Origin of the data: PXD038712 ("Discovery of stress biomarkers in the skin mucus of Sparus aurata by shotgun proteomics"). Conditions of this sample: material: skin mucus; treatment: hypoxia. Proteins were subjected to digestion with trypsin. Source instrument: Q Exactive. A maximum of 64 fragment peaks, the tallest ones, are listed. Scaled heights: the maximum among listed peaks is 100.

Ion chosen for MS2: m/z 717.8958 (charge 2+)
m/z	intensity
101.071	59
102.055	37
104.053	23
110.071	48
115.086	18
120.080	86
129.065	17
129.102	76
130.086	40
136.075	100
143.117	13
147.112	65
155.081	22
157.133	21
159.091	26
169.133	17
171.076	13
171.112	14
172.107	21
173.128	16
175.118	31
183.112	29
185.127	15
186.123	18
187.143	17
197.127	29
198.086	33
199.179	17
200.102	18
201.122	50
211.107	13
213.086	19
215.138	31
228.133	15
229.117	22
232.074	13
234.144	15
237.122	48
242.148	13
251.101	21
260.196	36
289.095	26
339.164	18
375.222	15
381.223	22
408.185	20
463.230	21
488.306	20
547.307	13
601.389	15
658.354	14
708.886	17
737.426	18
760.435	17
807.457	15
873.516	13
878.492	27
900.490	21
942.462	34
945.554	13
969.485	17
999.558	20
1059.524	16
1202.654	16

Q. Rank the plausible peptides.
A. EVQSLAFIDVVSK
Reliability: 0.99

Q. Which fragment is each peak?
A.
147.112,y1+
234.144,y2+
547.307,y5+
807.457,y7+
878.492,y8+
229.117,b2+
129.102,y1-H2O+
130.086,y1-NH3+
211.107,b2-H2O+
339.164,b3-H2O+
102.055,a1+
201.122,a2+
708.886,p-H2O++
101.071,immonium Q
120.080,immonium F
Another precursor seems to contribute: LRLPAGEYVIVPSTFEPHK (3+, m/z 718.40): y3+ 381.223, b7+ 737.426, b8+ 900.490, y8+ 942.462, b9+ 999.558